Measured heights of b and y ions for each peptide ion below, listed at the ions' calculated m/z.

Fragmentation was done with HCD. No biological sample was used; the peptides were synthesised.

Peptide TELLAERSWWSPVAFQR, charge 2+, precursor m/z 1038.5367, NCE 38
<peaks>
	175.119|720 = y1
	231.098|999 = b2
	303.178|143 = y2
	344.182|650 = b3
	450.246|119 = y3
	457.266|103 = b4
	521.283|158 = y4
	528.303|48 = b5
	620.352|28 = y5
	657.345|40 = b6
	710.368|506 = y11^2
	717.404|436 = y6
	804.436|445 = y7
	810.408|47 = y13^2
	813.446|179 = b7
	866.950|95 = y14^2
	923.492|568 = y15^2
	988.013|45 = y16^2
	990.516|409 = y8
	1086.558|146 = b9
	1176.595|251 = y9
	1263.627|438 = y10
	1272.637|120 = b10
	1359.669|203 = b11
	1555.790|44 = b13
	1626.828|31 = b14
</peaks>

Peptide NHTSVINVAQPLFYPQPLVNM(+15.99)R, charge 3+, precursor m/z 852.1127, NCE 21
<peaks>
	373.205|63 = y6^2
	433.230|272 = b8^2
	436.197|46 = y3
	468.749|76 = b9^2
	485.761|549 = y8^2
	532.778|139 = b10^2
	567.292|258 = y9^2
	581.304|140 = b11^2
	637.846|252 = b12^2
	697.368|46 = y11^2
	711.380|366 = b13^2
	745.403|369 = y6
	745.895|692 = y12^2
	766.384|83 = b7
	792.912|289 = b14^2
	809.924|50 = y13^2
	865.453|160 = b8
	905.468|71 = b16^2
	936.490|180 = b9
	970.514|999 = y8
	1010.536|51 = b18^2
	1060.070|65 = b19^2
	1064.548|636 = b10
	1133.577|304 = y9
	1280.646|218 = y10
	1421.754|78 = b13
	1490.782|202 = y12
	1584.817|172 = b14
</peaks>

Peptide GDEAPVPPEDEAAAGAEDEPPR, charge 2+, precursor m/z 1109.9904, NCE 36
<peaks>
	173.056|122 = b2
	175.119|72 = y1
	272.172|13 = y2
	302.098|119 = b3
	369.224|593 = y3
	373.135|114 = b4
	470.188|82 = b5
	498.267|382 = y4
	569.257|42 = b6
	613.294|51 = y5
	742.337|35 = y6
	777.339|94 = y15^2
	813.374|50 = y7
	825.866|999 = y16^2
	870.395|201 = y8
	941.432|204 = y9
	1012.469|125 = y10
	1083.506|159 = y11
	1212.549|172 = y12
	1327.576|108 = y13
	1456.619|46 = y14
	1553.671|173 = y15
	1650.724|448 = y16
	1846.845|33 = y18
</peaks>